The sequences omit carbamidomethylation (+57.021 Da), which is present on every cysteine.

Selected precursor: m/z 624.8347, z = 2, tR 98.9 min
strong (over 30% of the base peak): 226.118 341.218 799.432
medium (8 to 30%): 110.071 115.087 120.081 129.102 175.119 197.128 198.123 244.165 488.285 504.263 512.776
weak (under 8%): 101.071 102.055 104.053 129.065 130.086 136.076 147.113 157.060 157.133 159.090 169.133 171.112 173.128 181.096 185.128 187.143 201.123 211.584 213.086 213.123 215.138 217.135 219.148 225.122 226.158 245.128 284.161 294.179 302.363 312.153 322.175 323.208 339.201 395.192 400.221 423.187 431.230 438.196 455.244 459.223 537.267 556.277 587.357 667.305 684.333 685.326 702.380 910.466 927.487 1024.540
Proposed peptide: [Gln->pyro-Glu]-QIPQPDVFPPK [almost certain, 99%]
Elemental formula: C60H89N13O16
Error: -0.1 ppm
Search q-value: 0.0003
Protein: Plasma membrane calcium-transporting ATPase 4 (Atp2b4, Q6Q477)
Species: Mus musculus
Observed mass: 1247.655 Da
Labelled peaks: 799.43 is y7 | 226.12 is PQ internal | 341.22 is y3 | 198.12 is PQ-CO internal | 512.78 is y9²⁺ | 120.08 is immonium F | 244.17 is y2 | 129.10 is y1-H2O | 197.13 is a2 | 504.26 is y9-NH3²⁺ | 488.29 is y4 | 684.33 is PQPDVF internal | 312.15 is PDV internal | 147.11 is y1 | 459.22 is PDVF internal | 587.36 is y5 | 455.24 is y8-H2O²⁺ | 556.28 is PDVFP internal | 910.47 is y8-NH3 | 323.21 is y3-H2O | 400.22 is y7²⁺ | 130.09 is y1-NH3 | 537.27 is PQPDV internal | 438.20 is PQPD internal | 322.18 is b3 | 101.07 is immonium Q | 213.09 is PD internal | 339.20 is IPQ internal | 927.49 is y8 | 1024.54 is y9 | 245.13 is FP internal | 217.14 is FP-CO internal | 225.12 is b2 | 685.33 is PQPDVF internal iso1 | 702.38 is y6 | 226.16 is y2-H2O | 294.18 is y5²⁺

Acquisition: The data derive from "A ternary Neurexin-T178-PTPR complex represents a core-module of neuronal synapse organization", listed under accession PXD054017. Species listed for the study: Mus musculus and Rattus norvegicus. Sample conditions: material: brain membrane fraction; treatment: none (input membranes); method: Q Exactive HF-X, HCD top25. The protease here was trypsin. Which fragmentation method? HCD.